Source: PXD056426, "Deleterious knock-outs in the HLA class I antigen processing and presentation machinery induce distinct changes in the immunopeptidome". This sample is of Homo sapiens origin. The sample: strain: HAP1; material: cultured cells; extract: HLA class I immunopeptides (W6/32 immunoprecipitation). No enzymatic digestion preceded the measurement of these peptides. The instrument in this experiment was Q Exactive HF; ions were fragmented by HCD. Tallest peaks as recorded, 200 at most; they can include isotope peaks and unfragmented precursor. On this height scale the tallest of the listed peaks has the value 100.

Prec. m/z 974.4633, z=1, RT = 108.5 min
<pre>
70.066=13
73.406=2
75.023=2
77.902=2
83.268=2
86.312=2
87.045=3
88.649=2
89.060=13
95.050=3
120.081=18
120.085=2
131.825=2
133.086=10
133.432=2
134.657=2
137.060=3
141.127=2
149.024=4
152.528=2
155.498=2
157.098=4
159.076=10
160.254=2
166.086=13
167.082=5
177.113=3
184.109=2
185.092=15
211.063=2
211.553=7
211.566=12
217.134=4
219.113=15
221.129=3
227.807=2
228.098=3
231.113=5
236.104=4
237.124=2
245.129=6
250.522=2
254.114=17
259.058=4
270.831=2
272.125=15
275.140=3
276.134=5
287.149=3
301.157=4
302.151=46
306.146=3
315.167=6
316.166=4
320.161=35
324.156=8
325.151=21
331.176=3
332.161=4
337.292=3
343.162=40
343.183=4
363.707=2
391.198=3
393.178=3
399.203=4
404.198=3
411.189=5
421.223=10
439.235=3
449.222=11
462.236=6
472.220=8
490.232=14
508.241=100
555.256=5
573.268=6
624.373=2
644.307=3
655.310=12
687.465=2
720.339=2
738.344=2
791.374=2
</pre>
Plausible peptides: {"FATFPSSAF": "99%"}
Modified residues: none
Molecular formula: C48H63N9O13
Monoisotopic mass: 973.4545 Da
Mass error: +1.5 ppm
Bond coverage: 7 of 8
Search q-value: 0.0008
Protein: Dynactin subunit 1 (DCTN1, Q14203)
Location: 1223-1231
Taxon: Homo sapiens
Measured neutral mass: 973.456 Da
Order taken from the database: F1-A2
Fragment matches:
* 508.241 = y5
* 343.162 = int(PSSA)
* 320.161 = b3
* 120.081 = imm. F
* 254.114 = int(PSS-H2O)
* 219.113 = b2
* 272.125 = int(PSS)
* 490.232 = y5-H2O
* 166.086 = y1
* 70.066 = imm. P
* 655.310 = y6
* 449.222 = b4-H2O
* 324.156 = y3
* 411.189 = y4
* 332.161 = int(FPS)
* 306.146 = y3-H2O
* 393.178 = y4-H2O
* 237.124 = y2
* 791.374 = b8-H2O
* 720.339 = b7-H2O
* 738.344 = b7